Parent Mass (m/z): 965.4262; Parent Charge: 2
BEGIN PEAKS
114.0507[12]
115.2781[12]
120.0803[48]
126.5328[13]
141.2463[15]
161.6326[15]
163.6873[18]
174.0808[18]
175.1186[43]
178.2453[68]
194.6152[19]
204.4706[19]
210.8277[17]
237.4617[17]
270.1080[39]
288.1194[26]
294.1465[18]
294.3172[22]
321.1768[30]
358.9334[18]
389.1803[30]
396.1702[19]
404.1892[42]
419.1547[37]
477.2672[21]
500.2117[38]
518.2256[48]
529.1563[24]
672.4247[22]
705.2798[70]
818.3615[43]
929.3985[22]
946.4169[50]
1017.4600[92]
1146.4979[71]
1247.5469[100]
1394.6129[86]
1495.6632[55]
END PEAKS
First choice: ESAFTFTEAQLGEDNDR, 99%
Mods: none; Chemical formula: C81H120N22O33; Error: -0.5 ppm; Neutral mass: 1928.838 Da; Specificity: one end was not made by the enzyme; Residues the ladder does not order: E1-A3, G12-D14, N15-D16
Marked peaks: 175.1186 -> y1, 404.1892 -> y3, 705.2798 -> y6, 818.3615 -> y7, 946.4169 -> y8, 1017.4600 -> y9, 1146.4979 -> y10, 1247.5469 -> y11, 1394.6129 -> y12, 1495.6632 -> y13, 288.1194 -> b3, 929.3985 -> y8-NH3, 270.1080 -> b3-H2O, 518.2256 -> b5-H2O, 120.0803 -> imm. F

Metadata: The sample under study is from Prevotella intermedia ATCC 25611 = DSM 20706. Recorded for this sample: strain: ATCC 25611. Proteolysis was carried out with trypsin. MS/MS acquired on Orbitrap Fusion Lumos.